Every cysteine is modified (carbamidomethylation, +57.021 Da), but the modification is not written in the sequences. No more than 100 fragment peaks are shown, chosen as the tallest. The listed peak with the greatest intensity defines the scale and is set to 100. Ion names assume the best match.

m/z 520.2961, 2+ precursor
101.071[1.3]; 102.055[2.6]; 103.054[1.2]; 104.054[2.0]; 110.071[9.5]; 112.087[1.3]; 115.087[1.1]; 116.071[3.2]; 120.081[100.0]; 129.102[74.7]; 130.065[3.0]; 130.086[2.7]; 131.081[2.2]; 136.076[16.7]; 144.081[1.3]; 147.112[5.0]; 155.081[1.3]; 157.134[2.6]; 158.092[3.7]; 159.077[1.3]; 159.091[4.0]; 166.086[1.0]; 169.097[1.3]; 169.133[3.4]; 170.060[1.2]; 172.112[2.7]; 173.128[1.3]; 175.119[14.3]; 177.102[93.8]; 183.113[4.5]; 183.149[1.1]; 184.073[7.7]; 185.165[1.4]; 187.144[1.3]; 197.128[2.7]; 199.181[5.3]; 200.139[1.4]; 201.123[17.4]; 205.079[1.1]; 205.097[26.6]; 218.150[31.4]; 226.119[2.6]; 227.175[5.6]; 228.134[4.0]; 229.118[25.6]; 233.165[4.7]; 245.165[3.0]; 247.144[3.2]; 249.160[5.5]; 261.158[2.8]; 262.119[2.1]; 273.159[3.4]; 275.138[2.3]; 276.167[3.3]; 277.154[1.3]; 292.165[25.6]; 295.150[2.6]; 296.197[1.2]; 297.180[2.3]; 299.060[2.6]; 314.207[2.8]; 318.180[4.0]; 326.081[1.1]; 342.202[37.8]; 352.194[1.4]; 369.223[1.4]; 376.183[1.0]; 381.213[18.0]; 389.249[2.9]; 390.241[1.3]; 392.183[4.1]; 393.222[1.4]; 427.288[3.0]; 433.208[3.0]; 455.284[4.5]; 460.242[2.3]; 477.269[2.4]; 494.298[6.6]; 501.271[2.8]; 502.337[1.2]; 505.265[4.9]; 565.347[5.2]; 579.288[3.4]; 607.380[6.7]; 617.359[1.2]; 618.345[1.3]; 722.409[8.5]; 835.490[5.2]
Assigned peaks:
mz,ion
218.150,y2 +KA
381.213,y3 +Y
494.298,y4 +L
607.380,y5 +L
722.409,y6 +D
835.490,y7 +L
205.097,b2 +GF
318.180,b3 +L
433.208,b4 +D
200.139,y2-H2O
201.123,y2-NH3
477.269,y4-NH3
177.102,a2
199.181,LL-CO internal
227.175,LL internal
229.118,LD internal
233.165,FL-CO internal
249.160,LY-CO internal
261.158,FL internal
277.154,LY internal
292.165,YK internal
342.202,LDL internal
390.241,LLY internal
455.284,LDLL internal
505.265,DLLY internal
120.081,imm F
136.076,imm Y
Top candidate: GFLDLLYKA
Probability: 99%
Could also be: none
Mods: none; Chemical formula: C51H78N10O13; Monoisotopic mass: 1038.5750 Da; Matched intensity: 66%; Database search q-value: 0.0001; Taxon: Neurospora crassa; Measured neutral mass: 1038.578 Da; Order taken from the database: G1-F2, K8-A9

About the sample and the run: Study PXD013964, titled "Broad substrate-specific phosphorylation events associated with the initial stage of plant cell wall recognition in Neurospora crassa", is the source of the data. Origin (species): Neurospora crassa. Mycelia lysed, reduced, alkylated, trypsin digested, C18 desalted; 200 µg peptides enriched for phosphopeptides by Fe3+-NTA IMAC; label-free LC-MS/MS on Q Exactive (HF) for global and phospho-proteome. Sample conditions: strain: FGSC 2489; genotype: wild type; medium: Vogel's salts, pre-grown on 2% sucrose; treatment: glucomannodextrins; dose: 2 mM; time: 2 minute. Cleaved with trypsin.